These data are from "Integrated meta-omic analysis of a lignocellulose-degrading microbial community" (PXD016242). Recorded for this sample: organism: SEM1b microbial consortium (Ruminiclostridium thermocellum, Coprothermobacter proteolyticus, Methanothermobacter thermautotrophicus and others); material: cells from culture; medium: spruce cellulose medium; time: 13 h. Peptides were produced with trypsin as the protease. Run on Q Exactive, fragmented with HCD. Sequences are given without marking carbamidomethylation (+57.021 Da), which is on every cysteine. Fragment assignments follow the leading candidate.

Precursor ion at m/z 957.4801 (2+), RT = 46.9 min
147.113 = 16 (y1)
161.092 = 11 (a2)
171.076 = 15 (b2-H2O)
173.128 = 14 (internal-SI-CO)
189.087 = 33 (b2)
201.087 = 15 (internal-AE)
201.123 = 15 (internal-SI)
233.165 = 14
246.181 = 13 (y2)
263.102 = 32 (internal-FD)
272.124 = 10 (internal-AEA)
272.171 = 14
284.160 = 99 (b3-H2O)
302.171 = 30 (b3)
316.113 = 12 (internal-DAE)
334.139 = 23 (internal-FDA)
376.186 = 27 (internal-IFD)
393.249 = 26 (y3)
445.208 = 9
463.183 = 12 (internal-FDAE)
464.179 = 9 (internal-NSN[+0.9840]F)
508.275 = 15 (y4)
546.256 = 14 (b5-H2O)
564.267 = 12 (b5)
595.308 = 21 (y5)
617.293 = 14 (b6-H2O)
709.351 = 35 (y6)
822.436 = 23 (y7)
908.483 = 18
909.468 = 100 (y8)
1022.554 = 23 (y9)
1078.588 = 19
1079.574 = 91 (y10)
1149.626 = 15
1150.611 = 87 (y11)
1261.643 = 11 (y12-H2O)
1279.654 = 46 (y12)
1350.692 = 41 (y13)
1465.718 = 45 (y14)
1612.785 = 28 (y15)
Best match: TSIFDAEAGISLNSN[+0.9840]FVK 99%
Chemical formula: C85H132N20O30; Calculated monoisotopic mass: 1912.9418 Da; Mass error: +2.0 ppm; Share of listed intensity explained: 92%; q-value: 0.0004; Source protein: Glyceraldehyde-3-phosphate dehydrogenase (Cthe_0137, A3DBP9); Protein positions: 291-308; Taxon: Acetivibrio thermocellus; Residues the ladder does not order: T1-S2